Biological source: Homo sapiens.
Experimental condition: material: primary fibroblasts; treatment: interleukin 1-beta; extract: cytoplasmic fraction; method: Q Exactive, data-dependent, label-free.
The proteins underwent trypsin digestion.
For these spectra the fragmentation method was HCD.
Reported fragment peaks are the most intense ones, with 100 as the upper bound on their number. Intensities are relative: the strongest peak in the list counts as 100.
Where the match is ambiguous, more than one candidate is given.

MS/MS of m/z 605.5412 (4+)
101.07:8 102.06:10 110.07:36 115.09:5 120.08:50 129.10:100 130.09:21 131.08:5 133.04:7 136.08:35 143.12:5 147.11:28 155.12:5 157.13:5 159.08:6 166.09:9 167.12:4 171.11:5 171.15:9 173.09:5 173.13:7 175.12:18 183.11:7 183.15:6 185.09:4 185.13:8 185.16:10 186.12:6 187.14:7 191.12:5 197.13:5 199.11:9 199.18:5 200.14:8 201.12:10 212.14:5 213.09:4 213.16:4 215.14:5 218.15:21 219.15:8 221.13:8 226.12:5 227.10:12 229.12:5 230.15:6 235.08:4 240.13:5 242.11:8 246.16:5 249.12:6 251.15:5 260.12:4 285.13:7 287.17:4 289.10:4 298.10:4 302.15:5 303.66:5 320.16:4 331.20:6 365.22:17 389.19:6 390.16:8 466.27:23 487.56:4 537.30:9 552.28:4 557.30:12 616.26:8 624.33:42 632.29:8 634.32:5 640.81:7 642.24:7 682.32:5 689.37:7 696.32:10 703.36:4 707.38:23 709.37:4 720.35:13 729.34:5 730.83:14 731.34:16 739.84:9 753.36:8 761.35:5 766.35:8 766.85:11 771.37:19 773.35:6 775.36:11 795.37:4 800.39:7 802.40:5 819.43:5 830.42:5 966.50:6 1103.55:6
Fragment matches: {"Imm-Q": 101.07, "Imm-E": 102.06, "Imm-H": 110.07, "Imm-F": 120.08, "y1-H2O": 129.10, "y1-NH3": 130.09, "int. SA-CO": 131.08, "Imm-C(cam)": 133.04, "Imm-Y": 136.08, "int. AV-CO": 143.12, "y1": 147.11, "int. SA": 159.08, "int. AV": 171.11, "int. AT": 173.09, "y3^2+": 183.11, "int. TP": 199.11, "y2-H2O": 200.14, "y2-NH3": 201.12, "b2-H2O": 212.14, "y2": 218.15, "int. TF-CO": 221.13, "int. PE": 227.10, "b2": 230.15, "int. M[+15.9949]S": 235.08, "int. SAT-H2O": 242.11, "int. TF": 249.12, "int. SAT": 260.12, "int. FH": 285.13, "int. C[+57.0215]Q": 289.10, "int. HC[+57.0215]": 298.10, "int. ATF-H2O": 302.15, "y6-H2O^2+": 303.66, "int. ATF": 320.16, "b3": 331.20, "y3": 365.22, "int. PEY": 390.16, "y4": 466.27, "y5": 537.30, "b9^2+": 552.28, "b5": 557.30, "y6": 624.33, "b10^2+": 632.29, "b11^2+": 696.32, "y7-CH4SO": 707.38, "b6": 720.35, "b12-H2O^2+": 730.83, "b12-H2O^2+ M+1": 731.34, "b12^2+": 739.84, "y7-H2O": 753.36, "b13-H2O^2+": 766.35, "b13-NH3^2+": 766.85, "y7": 771.37, "b13^2+": 775.36, "b7-NH3": 802.40, "b7": 819.43, "b8": 966.50, "b9": 1103.55}
Assignment: KTTPEYVFHC[+57.0215]QSAVM[+15.9949]SATFAK
Reliability: high, 99%
Mods: carbamidomethylation on C10 and oxidation on M15; Elemental formula: C107H163N27O33S2; Calculated monoisotopic mass: 2418.1348 Da; Precursor error: +0.4 ppm; Matched intensity: 74%; Bond coverage: 18 of 20; Species: Homo sapiens; Neutral mass: 2418.136 Da; Stretches of unproven order: K1-T2, P4-E5